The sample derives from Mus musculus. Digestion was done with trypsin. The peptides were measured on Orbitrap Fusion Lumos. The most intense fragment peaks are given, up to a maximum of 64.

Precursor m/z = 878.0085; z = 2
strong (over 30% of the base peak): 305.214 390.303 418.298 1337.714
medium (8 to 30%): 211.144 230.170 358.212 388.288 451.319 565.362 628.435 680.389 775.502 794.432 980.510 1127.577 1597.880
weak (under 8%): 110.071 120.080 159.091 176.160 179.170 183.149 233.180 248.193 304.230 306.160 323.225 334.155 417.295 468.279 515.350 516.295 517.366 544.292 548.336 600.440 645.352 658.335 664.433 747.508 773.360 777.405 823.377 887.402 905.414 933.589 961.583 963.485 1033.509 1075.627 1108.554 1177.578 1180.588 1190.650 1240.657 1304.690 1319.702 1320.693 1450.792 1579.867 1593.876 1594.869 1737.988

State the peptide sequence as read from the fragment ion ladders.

Precursor neutral mass is 1754.002 Da (m/z 878.0085, charge state 2+).

y series, read from the C-terminus, beginning at water plus a proton (19.018):
y1 451.319: +432.301 = K(+304.21)
y2 565.362: +114.043 = N
y3 680.389: +115.027 = D
y4 794.432: +114.043 = N
y5 980.510: +186.078 = W
y6 1127.577: +147.067 = F
y7 1240.657: +113.080 = L/I
y8 1337.714: +97.057 = P
Gap from the last y ion to MH+: 417.30 = L/I with the terminal +304.21

The b series goes from the N-terminus, and its starting value is a proton (1.007):
b1 418.298: +417.291 = L/I with the terminal +304.21
b2 515.350: +97.052 = P
b3 628.435: +113.085 = L/I
b4 775.502: +147.067 = F
b5 961.583: +186.081 = W
b6 1075.627: +114.044 = N
b7 1190.650: +115.023 = D
b8 1304.690: +114.040 = N
Going from the last b ion to the whole peptide (MH+ minus water): 432.31 = K(+304.21)

So the match is (tmtpro)-LPLFWNDNK(tmtpro), and its mass works out to 1754.001 Da. The masses do not tell L from I, so that choice is not read from the ladders.

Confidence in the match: confident, 99%
Labelled peaks: F immonium at 120.080, W immonium at 159.091, PL-CO internal at 183.149, PL internal at 211.144, whole tag at 305.214, FW-CO internal at 306.160, FW internal at 334.155, PLF internal at 358.212, a(1) at 390.303, b(1) at 418.298, y(1) at 451.319, b(2) at 515.350, PLFW internal at 544.292, y(2)-NH3 at 548.336, y(2) at 565.362, a(3) at 600.440, b(3) at 628.435, PLFWN internal at 658.335, y(3) at 680.389, a(4) at 747.508, PLFWND internal at 773.360, b(4) at 775.502, y(4)-NH3 at 777.405, y(4) at 794.432, a(5) at 933.589, b(5) at 961.583, y(5)-NH3 at 963.485, y(5) at 980.510, b(6) at 1075.627, y(6) at 1127.577, b(7) at 1190.650, y(7) at 1240.657, b(8) at 1304.690, y(8)-H2O at 1319.702, y(8)-NH3 at 1320.693, y(8) at 1337.714